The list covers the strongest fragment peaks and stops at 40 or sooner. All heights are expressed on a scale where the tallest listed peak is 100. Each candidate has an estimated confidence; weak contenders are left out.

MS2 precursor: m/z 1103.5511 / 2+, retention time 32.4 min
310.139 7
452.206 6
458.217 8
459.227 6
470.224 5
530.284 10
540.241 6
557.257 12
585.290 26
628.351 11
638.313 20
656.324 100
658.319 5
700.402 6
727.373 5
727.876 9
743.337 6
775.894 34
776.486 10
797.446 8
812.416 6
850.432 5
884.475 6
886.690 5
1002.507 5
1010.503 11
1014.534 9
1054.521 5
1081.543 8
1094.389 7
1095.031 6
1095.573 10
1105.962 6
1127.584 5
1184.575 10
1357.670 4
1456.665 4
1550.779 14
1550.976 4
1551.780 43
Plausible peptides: {"VSPTEAAPPATGDQSPGLGTQPK": "99%"}
Modifications: none
Precursor error: -1.7 ppm
Backbone bonds with an ion: 11 of 22
Species: Homo sapiens
Peptide ends: one end was not made by the enzyme
Order not fixed by the main ion series: V1-S2, P3-A6, A10-T11, D13-Q14, G17-L18, G19-K23
Fragment ions:
310.139 7 ?
452.206 6 ?
458.217 8 ?
459.227 6 ?
470.224 5 int. PTEAA
530.284 10 y5+
540.241 6 ?
557.257 12 ?
585.290 26 b6+
628.351 11 ?
638.313 20 b7-H2O+
656.324 100 b7+
658.319 5 ?
700.402 6 y7+
727.373 5 y15++
727.876 9 ?
743.337 6 ?
775.894 34 y16++
776.486 10 ?
797.446 8 y8+
812.416 6 ?
850.432 5 b9+
884.475 6 y9+
886.690 5 ?
1002.507 5 ?
1010.503 11 y21++
1014.534 9 ?
1054.521 5 ?
1081.543 8 ?
1094.389 7 ?
1095.031 6 precursor-NH3++
1095.573 10 ?
1105.962 6 ?
1127.584 5 y11+
1184.575 10 y12+
1357.670 4 ?
1456.665 4 ?
1550.779 14 y16+
1550.976 4 ?
1551.780 43 ?

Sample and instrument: The sample analysed here came from Homo sapiens. Protease: trypsin.